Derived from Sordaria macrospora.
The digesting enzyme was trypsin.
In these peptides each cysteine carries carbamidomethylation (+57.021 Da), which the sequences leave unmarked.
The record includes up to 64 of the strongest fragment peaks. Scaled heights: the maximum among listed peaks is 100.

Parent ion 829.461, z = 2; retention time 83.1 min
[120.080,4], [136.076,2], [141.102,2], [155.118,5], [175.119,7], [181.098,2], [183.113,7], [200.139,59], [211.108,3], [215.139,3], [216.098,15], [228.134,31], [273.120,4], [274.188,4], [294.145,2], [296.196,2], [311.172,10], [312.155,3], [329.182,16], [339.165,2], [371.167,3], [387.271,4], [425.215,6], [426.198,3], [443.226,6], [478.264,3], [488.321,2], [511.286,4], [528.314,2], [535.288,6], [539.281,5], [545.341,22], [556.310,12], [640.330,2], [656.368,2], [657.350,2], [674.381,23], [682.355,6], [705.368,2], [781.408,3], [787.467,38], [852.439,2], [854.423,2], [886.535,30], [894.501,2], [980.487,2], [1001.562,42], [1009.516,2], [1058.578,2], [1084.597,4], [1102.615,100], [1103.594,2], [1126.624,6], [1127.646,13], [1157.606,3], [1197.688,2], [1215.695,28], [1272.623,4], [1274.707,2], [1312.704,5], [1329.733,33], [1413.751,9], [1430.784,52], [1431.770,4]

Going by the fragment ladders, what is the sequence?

The precursor, m/z 829.461 with charge state 2+, has neutral mass 1656.907 Da.

y ladder, read from the C-terminal end, beginning with water plus a proton (19.018):
y1 175.119: +156.101 = R
y2 274.188: +99.069 = V
y3 387.271: +113.083 = L/I
y4 488.321: +101.050 = T
y5 545.341: +57.020 = G
y6 674.381: +129.040 = E
y7 787.467: +113.086 = L/I
y8 886.535: +99.068 = V
y9 1001.562: +115.027 = D
y10 1102.615: +101.053 = T
y11 1215.695: +113.080 = L/I
y12 1329.733: +114.038 = N
y13 1430.784: +101.051 = T
Taking the last y ion from MH+ leaves 227.13 = perhaps A + R, or L/I + N, or Q + V (order unknown)

Take a proton (1.007) as the start and read the b series from the N-terminus:
b2 228.134: +227.127 = perhaps A + R, or L/I + N, or Q + V (order unknown)
b3 329.182: +101.048 = T
b4 443.226: +114.044 = N
b5 556.310: +113.084 = L/I

Partial sequence: [227.127]TNLTDVLEGTLVR. Mass does not tell L from I, so L stands for either.

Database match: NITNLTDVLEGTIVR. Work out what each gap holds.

The gap of 227.127 is NI, calculated 227.127.
Whole peptide: calculated 1656.905 Da, measured 1656.907.

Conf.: 0.99
What each peak is:
- y1, 175.119
- y2, 274.188
- y3, 387.271
- y4, 488.321
- y5, 545.341
- y6, 674.381
- y7, 787.467
- y8, 886.535
- y9, 1001.562
- y10, 1102.615
- y11, 1215.695
- y12, 1329.733
- y13, 1430.784
- b2, 228.134
- b3, 329.182
- b4, 443.226
- b5, 556.310
- y5-17, 528.314
- y6-18, 656.368
- y10-18, 1084.597
- y11-18, 1197.688
- y12-17, 1312.704
- y13-17, 1413.751
- b2-17, 211.108
- b3-18, 311.172
- b3-17, 312.155
- b4-18, 425.215
- b4-17, 426.198
- b5-17, 539.281
- b6-17, 640.330
- b8-17, 854.423
- a2, 200.139
- internal IT, 215.139
- internal TN, 216.098